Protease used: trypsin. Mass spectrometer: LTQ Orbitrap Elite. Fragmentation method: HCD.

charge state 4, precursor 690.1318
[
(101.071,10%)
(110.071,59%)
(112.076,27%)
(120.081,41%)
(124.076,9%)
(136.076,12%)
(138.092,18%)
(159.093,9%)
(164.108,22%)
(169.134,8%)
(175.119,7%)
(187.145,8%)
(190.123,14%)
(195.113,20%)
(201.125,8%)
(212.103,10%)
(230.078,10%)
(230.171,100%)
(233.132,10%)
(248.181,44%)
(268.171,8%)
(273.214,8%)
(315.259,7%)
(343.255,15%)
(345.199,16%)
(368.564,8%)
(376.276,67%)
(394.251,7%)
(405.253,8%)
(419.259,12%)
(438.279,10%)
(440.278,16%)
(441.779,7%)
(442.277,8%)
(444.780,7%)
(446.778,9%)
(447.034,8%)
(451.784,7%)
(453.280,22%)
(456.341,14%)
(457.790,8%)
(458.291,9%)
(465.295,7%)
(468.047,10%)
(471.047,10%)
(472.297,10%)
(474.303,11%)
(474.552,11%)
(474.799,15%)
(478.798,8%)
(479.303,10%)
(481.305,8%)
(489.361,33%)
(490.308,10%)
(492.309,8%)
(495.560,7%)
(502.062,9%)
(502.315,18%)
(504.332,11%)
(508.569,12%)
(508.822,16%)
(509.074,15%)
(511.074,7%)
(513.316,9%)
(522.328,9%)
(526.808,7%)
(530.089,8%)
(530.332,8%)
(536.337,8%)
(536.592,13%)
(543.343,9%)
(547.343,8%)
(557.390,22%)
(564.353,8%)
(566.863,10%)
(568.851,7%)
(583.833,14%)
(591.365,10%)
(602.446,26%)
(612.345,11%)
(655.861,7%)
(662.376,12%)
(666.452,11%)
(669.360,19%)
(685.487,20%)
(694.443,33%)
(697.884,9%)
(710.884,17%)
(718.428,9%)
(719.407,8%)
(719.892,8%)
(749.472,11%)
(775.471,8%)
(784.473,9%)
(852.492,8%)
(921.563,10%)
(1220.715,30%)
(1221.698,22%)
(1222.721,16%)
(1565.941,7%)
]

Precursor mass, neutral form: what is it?
Using (m/z − 1.00728) × 4, the mass is 2756.498 Da.

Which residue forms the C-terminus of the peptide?
Lysine, symbol K.

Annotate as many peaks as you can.
230.171 = intact tag | 376.276 = y1 | 110.071 = imm(H) | 120.081 = imm(F) | 489.361 = y2 | 694.443 = b4 | 602.446 = y3 | 453.280 = b6++ | 557.390 = b3 | 685.487 = y4-CH4SO | 669.360 = b10++ | 710.884 = b11-H2O++ | 343.255 = b1 | 583.833 = b8++ | 456.341 = b2 | 666.452 = a4 | 749.472 = y4 | 612.345 = b9++ | 719.892 = b11++ | 526.808 = b7++ | 315.259 = a1

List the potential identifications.
(+229.16)-IITHPNFNGNTLDNDIM(+15.99)LIK(+229.16)
Probability: 99%

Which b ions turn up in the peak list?
b1, b2, b3, b4, b6, b7, b8, b9, b10 and b11.